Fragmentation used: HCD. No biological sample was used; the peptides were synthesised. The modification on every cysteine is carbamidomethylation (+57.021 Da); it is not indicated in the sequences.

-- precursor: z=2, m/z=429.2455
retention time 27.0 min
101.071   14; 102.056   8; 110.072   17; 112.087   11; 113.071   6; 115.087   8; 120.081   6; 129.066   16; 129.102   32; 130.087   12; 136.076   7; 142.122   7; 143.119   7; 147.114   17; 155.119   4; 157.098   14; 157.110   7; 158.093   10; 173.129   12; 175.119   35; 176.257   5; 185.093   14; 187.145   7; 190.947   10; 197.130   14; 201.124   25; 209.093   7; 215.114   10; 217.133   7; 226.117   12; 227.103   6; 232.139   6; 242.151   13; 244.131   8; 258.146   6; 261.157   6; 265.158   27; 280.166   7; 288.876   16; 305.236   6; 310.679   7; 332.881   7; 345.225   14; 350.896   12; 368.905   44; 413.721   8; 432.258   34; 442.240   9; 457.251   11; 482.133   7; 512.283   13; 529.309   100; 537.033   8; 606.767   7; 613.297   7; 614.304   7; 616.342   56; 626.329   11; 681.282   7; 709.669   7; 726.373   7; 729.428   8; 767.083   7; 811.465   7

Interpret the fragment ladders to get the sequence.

The precursor at m/z 429.2455 with charge 2+ has a neutral mass of 856.476 Da.

Reading the y ions from the C-terminus, with water plus a proton (19.018) as the start:
y1 175.119: +156.101 = R
y2 232.139: +57.020 = G
y3 345.225: +113.086 = L/I
y4 432.258: +87.033 = S
y5 529.309: +97.051 = P
y6 616.342: +87.033 = S
y7 729.428: +113.086 = L/I
MH+ minus the last y ion: 128.06 = a gap (could be Q, or A + G, in either order)

b fragments, read from the N-terminus, starting with one proton (1.007):
b? 129.066: +128.059 = a gap (could be Q, or A + G, in either order)
b? 242.151: +113.085 = L/I

Reading, N- to C-terminus: <128.059>LSPSLGR (unresolved stretches are given as masses). L stands for leucine or isoleucine, which have the same mass.

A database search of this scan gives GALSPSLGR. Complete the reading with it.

Gap 128.059 -> GA (128.059)
Its calculated mass is 856.477 Da, and the precursor gives 856.476.

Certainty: very strong, 99%
Ions assigned:
a2 101.071
immonium R-NH3 112.087
b2 129.066
internal-SP-CO 157.098
y1-H2O 157.110
y1-NH3 158.093
internal-LS-CO 173.129
y1 175.119
internal-SP 185.093
internal-LS 201.124
y2-NH3 215.114
y2 232.139
b3 242.151
internal-SLG 258.146
y5^2 265.158
y3 345.225
y4 432.258
y5-NH3 512.283
y5 529.309
y6 616.342
y7 729.428